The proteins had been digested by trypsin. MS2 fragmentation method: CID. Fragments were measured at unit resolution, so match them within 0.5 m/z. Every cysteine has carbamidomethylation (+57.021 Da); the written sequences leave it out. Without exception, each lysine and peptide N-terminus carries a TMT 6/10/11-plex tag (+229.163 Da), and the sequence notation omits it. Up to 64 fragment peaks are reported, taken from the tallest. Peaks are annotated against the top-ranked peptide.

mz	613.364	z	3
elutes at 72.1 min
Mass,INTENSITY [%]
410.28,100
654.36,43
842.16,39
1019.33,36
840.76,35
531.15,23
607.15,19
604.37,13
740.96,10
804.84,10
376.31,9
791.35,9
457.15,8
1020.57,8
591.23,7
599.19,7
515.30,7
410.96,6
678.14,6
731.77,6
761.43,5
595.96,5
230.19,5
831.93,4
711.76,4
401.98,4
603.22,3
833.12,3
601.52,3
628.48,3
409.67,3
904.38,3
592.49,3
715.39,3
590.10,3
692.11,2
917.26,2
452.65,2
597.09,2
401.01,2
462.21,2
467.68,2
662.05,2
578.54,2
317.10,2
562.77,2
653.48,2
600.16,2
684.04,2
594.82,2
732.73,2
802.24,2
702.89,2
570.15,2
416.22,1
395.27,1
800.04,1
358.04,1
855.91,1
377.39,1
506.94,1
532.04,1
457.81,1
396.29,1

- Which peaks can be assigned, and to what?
  376.31 y1, 410.28 y5²⁺, 467.68 y6²⁺, 654.36 y9²⁺, 711.76 y10²⁺, 761.43 y11²⁺, 317.10 b1, 531.15 b3, 678.14 b4, 791.35 b5, 904.38 b6, 452.65 b6²⁺, 1019.33 b7, 731.77 b11²⁺, 715.39 y4-NH3, 607.15 prec-H2O³⁺, 377.39 y1+i, 532.04 b3+i

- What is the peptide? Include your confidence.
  {"SVDFLLDSSLRK": "high"}

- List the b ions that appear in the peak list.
  b1, b3, b4, b5, b6, b7 and b11.

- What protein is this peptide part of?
  Mitochondrial fission process protein 1 (Mtfp1, Q9CRB8), residues 144 to 155.

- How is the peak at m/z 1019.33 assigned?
  The m/z 1019.33 peak is b7, meaning the first 7 residues (SVDFLLD), charge 1+.

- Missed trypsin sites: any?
  The chain stayed uncut after R11, which makes 1.